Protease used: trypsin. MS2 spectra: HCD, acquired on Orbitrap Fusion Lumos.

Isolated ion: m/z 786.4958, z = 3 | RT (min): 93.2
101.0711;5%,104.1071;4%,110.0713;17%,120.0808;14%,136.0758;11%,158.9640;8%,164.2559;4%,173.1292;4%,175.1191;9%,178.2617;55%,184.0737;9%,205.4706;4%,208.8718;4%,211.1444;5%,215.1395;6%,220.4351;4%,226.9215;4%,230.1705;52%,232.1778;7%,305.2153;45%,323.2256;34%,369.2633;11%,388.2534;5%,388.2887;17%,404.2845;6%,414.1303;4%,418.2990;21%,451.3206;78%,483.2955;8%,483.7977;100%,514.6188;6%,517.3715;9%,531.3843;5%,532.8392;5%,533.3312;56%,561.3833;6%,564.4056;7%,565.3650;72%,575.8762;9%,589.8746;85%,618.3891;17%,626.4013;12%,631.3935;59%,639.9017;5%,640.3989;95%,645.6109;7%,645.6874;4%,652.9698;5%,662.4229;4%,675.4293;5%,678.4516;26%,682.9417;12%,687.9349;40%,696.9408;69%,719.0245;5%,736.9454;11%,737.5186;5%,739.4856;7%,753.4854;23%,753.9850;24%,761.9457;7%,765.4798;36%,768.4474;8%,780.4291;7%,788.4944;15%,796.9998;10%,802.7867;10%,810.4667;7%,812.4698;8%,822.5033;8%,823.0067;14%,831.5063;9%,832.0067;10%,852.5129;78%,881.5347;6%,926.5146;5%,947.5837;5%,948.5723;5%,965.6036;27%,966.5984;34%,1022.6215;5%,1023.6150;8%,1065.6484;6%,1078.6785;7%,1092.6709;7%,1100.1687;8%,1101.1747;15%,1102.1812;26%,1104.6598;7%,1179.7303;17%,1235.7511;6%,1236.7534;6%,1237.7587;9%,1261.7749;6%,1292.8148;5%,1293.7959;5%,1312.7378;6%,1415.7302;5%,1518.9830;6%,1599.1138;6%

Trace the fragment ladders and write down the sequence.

At charge 3+, a precursor m/z of 786.4958 gives a neutral mass of 2356.466 Da.

y series from the C-terminal end, starting value H2O + H+ (19.018):
y1 451.3206: +432.3028 = K(+304.21)
y2 565.3650: +114.0444 = N
y3 678.4516: +113.0866 = L/I
y4 765.4798: +87.0282 = S
y5 852.5129: +87.0331 = S
y6 965.6036: +113.0907 = L/I
y7 1078.6785: +113.0749 = L/I
y8 1179.7303: +101.0518 = T
y9 1292.8148: +113.0845 = L/I
Whole peptide (MH+) minus the last y ion: 1064.66 = a gap, not read here

The b-ion series, read from the N-terminus, with a start of 1.007 (one proton):
b1 737.5186: +736.5113 = K(+304.21) with the terminal +304.21
b? 1065.6484: +328.1298 = a gap, not read here

Partial sequence: (+304.21)-K(+304.21)[328.1298 Da]LTLLSSLNK(+304.21). Mass does not tell L from I, so L stands for either.

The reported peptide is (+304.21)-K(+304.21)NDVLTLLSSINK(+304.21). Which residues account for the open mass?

328.1298: NDV, 328.138 by calculation
Whole peptide: calculated 2356.451 Da, measured 2356.466.

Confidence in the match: firm
Marked peaks: 451.32 [y1 +K(+304.21)]; 565.37 [y2 +N]; 678.45 [y3 +I]; 765.48 [y4 +S]; 852.51 [y5 +S]; 965.60 [y6 +L]; 1078.68 [y7 +L]; 1179.73 [y8 +T]; 1292.81 [y9 +L]; 737.52 [b1 +(+304.21)-K(+304.21)]; 369.26 [b1++]; 483.80 [b3++ +ND]; 1065.65 [b4 +V]; 533.33 [b4++]; 589.87 [b5++ +L]; 640.40 [b6++ +T]; 696.94 [b7++ +L]; 753.49 [b8++ +L]; 797.00 [b9++ +S]; 947.58 [y6-H2O]; 948.57 [b3-H2O]; 1261.77 [b6-H2O]; 631.39 [b6-H2O++]; 687.93 [b7-H2O++]; 831.51 [b10-H2O++]; 832.01 [b10-NH3++]; 215.14 [int(LT)]; 305.22 [intact tag]; 753.99 [b8++ M+1]